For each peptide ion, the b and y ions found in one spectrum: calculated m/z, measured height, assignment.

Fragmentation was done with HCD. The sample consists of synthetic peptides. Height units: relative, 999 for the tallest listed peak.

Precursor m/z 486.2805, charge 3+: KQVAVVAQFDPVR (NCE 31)
175.119;110 "y1" / 186.124;40 "y3²⁺" / 257.161;20 "b2" / 274.187;20 "y2" / 313.205;20 "b6²⁺"
317.171;10 "y5²⁺" / 348.724;50 "b7²⁺" / 356.229;60 "b3" / 371.240;999 "y3" / 381.201;20 "y6²⁺"
427.266;100 "b4" / 486.267;430 "y4" / 526.335;579 "b5" / 625.403;470 "b6" / 633.336;519 "y5"
696.440;170 "b7" / 761.394;240 "y6" / 824.499;100 "b8" / 832.431;170 "y7" / 931.500;10 "y8"

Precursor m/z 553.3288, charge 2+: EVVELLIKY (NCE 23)
182.081;539 "y1" / 229.118;430 "b2" / 310.176;999 "y2" / 328.187;60 "b3" / 389.739;30 "y6²⁺"
423.260;280 "y3" / 439.273;210 "y7²⁺" / 457.229;50 "b4" / 462.792;120 "b8²⁺" / 536.344;410 "y4"
570.313;80 "b5" / 649.428;370 "y5" / 683.397;280 "b6" / 778.471;849 "y6" / 796.482;320 "b7"
877.539;689 "y7" / 924.576;60 "b8"

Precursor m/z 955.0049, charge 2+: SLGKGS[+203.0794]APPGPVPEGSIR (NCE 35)
175.119;30 "y1" / 201.123;30 "b2" / 386.240;20 "b4" / 432.257;80 "y4" / 443.261;50 "b5"
504.777;60 "y10²⁺" / 553.304;370 "y11²⁺" / 658.352;170 "y6" / 854.473;60 "y8" / 911.495;80 "y9"
1008.547;210 "y10" / 1105.600;999 "y11" / 1176.637;120 "y12" / 1523.770;20 "y14"

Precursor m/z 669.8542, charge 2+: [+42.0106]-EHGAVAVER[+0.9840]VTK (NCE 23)
147.113;60 "y1" / 248.160;110 "y2" / 309.119;330 "b2" / 347.229;100 "y3" / 366.141;170 "b3"
437.178;340 "b4" / 504.314;50 "y4" / 536.246;350 "b5" / 584.328;999 "y11²⁺" / 596.801;40 "b11²⁺"
607.283;120 "b6" / 633.357;90 "y5" / 706.352;110 "b7" / 732.425;150 "y6" / 803.462;320 "y7"
835.394;70 "b8" / 902.531;230 "y8" / 973.568;130 "y9" / 992.480;20 "b9" / 1030.589;380 "y10"
1091.548;70 "b10" / 1192.596;30 "b11"

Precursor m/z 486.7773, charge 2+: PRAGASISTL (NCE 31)
132.102;509 "y1" / 233.150;649 "y2" / 453.257;200 "b5" / 540.289;919 "b6" / 653.373;999 "b7"
740.405;729 "b8" / 841.453;380 "b9"

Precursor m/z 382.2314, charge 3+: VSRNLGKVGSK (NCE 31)
147.113;250 "y1" / 234.145;120 "y2" / 291.166;290 "y3" / 378.230;80 "b7²⁺" / 390.235;280 "y4"
427.764;110 "b8²⁺" / 456.275;40 "b9²⁺" / 457.252;140 "b4" / 499.791;60 "b10²⁺" / 518.330;60 "y5"
523.309;999 "y10²⁺" / 570.336;70 "b5" / 575.351;130 "y6" / 627.357;240 "b6" / 755.452;140 "b7"

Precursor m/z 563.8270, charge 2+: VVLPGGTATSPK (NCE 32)
147.113;40 "y1" / 199.144;739 "b2" / 244.166;120 "y2" / 312.228;60 "b3" / 331.198;50 "y3"
408.217;839 "y9²⁺" / 432.245;40 "y4" / 464.759;110 "y10²⁺" / 503.282;30 "y5" / 604.330;20 "y6"
661.352;70 "y7" / 718.373;280 "y8" / 815.426;999 "y9" / 928.510;170 "y10" / 1027.578;10 "y11"

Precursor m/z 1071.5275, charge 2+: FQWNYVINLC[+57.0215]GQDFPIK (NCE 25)
147.113;50 "y1" / 276.134;519 "b2" / 357.250;420 "y3" / 462.214;110 "b3" / 504.318;190 "y4"
576.257;110 "b4" / 619.345;50 "y5" / 739.320;350 "b5" / 804.425;240 "y7" / 838.388;310 "b6"
933.964;250 "y15²⁺" / 951.472;130 "b7" / 964.456;529 "y8" / 1077.540;270 "y9" / 1178.599;160 "b9"
1191.583;999 "y10" / 1304.667;999 "y11" / 1403.735;689 "y12" / 1566.798;260 "y13" / 1680.841;260 "y14"
1866.921;110 "y15"

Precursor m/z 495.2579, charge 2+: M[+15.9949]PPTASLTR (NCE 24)
175.119;30 "y1" / 245.095;210 "b2" / 276.167;30 "y2" / 342.148;30 "b3" / 373.214;999 "y7²⁺"
389.251;20 "y3" / 421.740;280 "y8²⁺" / 443.196;20 "b4" / 476.283;100 "y4" / 514.233;20 "b5"
547.320;120 "y5" / 648.367;140 "y6" / 745.420;989 "y7" / 842.473;140 "y8"

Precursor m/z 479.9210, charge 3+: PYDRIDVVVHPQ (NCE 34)
147.076;220 "y1" / 244.129;999 "y2" / 266.629;30 "b4²⁺" / 380.685;80 "b6²⁺" / 381.188;60 "y3"
430.219;30 "b7²⁺" / 479.753;10 "b8²⁺" / 480.257;30 "y4" / 531.806;10 "y9²⁺" / 579.325;10 "y5"
589.320;30 "y10²⁺" / 670.852;90 "y11²⁺" / 760.362;30 "b6" / 859.431;40 "b7" / 958.499;50 "b8"
1057.568;60 "b9"

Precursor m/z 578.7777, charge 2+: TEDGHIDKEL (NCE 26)
132.102;120 "y1" / 231.098;270 "b2" / 346.124;90 "b3" / 389.239;80 "y3" / 406.219;50 "y7²⁺"
448.709;100 "b8²⁺" / 463.733;220 "y8²⁺" / 513.230;999 "b9²⁺" / 528.254;110 "y9²⁺" / 540.205;180 "b5"
617.350;100 "y5" / 653.289;170 "b6" / 754.409;50 "y6" / 768.316;180 "b7" / 811.431;110 "y7"
896.411;240 "b8" / 926.458;370 "y8" / 1025.453;130 "b9"